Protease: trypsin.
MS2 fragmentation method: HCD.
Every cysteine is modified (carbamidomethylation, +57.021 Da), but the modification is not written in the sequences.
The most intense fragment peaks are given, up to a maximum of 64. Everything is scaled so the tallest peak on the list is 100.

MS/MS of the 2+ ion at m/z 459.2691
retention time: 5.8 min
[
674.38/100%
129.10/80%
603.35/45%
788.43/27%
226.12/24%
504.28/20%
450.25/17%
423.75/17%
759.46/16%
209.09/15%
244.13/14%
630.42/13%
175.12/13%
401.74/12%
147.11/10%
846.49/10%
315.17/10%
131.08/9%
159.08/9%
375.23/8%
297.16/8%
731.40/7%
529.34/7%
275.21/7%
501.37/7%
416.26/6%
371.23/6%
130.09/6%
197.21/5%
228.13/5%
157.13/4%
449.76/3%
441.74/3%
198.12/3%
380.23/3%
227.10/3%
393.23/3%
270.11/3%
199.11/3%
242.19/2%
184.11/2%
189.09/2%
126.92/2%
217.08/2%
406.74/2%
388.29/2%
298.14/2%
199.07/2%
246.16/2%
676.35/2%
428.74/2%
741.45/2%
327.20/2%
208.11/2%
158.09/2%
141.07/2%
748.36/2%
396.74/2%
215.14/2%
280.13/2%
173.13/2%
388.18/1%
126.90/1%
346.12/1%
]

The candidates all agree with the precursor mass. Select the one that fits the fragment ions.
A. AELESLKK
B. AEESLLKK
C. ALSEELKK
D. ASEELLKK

Choose D, ASEELLKK. b and y ions matched: 5 for A, 6 for B, 5 for C and 10 for D.

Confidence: 99%
Peak assignments: 129.10 -> y1-H2O; 130.09 -> y1-NH3; 131.08 -> a2; 141.07 -> b2-H2O; 147.11 -> y1; 159.08 -> b2; 270.11 -> b3-H2O; 275.21 -> y2; 371.23 -> y6-H2O++; 380.23 -> y6++; 388.29 -> y3; 423.75 -> y7++; 501.37 -> y4; 630.42 -> y5; 741.45 -> y6-H2O; 759.46 -> y6; 846.49 -> y7